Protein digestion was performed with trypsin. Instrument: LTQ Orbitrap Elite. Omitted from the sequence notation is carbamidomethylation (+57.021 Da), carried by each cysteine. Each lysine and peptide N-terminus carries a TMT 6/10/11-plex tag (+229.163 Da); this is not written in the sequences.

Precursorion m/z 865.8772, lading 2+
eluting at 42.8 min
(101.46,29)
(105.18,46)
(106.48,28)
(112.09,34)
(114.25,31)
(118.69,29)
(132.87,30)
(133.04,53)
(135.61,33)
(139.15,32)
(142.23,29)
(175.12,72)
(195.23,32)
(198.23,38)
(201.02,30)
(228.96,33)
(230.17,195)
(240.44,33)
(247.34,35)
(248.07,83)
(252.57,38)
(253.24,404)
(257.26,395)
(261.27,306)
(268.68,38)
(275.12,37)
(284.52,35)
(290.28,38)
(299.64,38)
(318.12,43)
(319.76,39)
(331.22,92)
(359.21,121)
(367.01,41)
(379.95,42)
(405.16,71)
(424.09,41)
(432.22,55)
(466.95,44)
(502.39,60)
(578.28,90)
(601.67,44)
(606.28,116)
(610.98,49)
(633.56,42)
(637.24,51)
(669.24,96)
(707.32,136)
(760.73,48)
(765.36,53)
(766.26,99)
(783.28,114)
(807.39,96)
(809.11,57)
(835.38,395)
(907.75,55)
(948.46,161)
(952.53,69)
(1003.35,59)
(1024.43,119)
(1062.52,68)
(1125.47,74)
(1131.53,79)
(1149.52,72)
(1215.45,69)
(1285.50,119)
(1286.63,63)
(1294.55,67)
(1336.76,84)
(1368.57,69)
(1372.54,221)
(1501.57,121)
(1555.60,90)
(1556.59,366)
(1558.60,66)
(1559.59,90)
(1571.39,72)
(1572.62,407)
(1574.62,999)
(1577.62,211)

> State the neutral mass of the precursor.
1729.740 Da, found by subtracting 1.00728 from the m/z and multiplying the difference by 2.

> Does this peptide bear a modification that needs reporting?
Nope.

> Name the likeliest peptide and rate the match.
#1 ESCTQINSCSCR [99%]

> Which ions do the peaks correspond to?
  835.38 b(5)+
  1372.54 y(11)+
  230.17 intact tag
  948.46 b(6)+
  707.32 b(4)+
  359.21 b(1)+
  1285.50 y(10)+
  1024.43 y(8)+
  606.28 b(3)+
  783.28 y(6)+
  766.26 y(6)-NH3+
  669.24 y(5)+
  807.39 a(5)+
  331.22 a(1)+
  578.28 a(3)+
  1131.53 b(8)-H2O+
  1125.47 y(9)+
  1149.52 b(8)+
  175.12 y(1)+
  405.16 y(3)-NH3+
  1062.52 b(7)+
  133.04 C(cam) immonium
  318.12 y(2)-NH3+
  112.09 R-NH3 immonium